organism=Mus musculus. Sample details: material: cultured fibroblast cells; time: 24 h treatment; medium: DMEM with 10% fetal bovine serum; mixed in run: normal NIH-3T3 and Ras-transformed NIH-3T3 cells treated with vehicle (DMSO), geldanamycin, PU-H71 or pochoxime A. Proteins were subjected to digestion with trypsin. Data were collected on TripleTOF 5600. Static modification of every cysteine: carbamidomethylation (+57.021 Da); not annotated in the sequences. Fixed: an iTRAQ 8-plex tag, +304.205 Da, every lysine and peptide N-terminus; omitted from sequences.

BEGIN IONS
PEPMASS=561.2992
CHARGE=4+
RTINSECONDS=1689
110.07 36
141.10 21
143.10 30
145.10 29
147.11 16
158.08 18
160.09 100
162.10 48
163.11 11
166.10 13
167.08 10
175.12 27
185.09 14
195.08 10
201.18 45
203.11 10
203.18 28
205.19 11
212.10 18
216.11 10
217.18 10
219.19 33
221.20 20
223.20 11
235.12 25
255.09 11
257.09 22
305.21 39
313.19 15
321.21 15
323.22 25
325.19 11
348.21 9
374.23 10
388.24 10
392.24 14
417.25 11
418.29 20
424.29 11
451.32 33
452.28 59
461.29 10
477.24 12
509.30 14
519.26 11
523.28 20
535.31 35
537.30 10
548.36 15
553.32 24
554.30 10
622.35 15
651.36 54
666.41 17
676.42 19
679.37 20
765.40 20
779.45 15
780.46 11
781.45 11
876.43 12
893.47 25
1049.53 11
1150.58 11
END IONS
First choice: FTLNPNTTGVQNPHIER (confidence 99%)
Modifications: only the fixed ones
Matched intensity: 32%
Backbone bonds with an ion: 12 of 16
Source protein: Dual specificity mitogen-activated protein kinase kinase 4 (Map2k4, P47809)
Protein positions: 57-73
Observed mass: 2241.168 Da
Fragment matches: immonium H = 110.07, y1 = 175.12, intact tag = 305.21, y3 = 417.25, a1 = 424.29, b1 = 452.28, internal PHIE = 477.24, b2-H2O = 535.31, b2 = 553.32, y4 = 554.30, y5 = 651.36, b3 = 666.41, y6 = 765.40, b4 = 780.46, y7-NH3 = 876.43, y7 = 893.47, y9 = 1049.53, y10 = 1150.58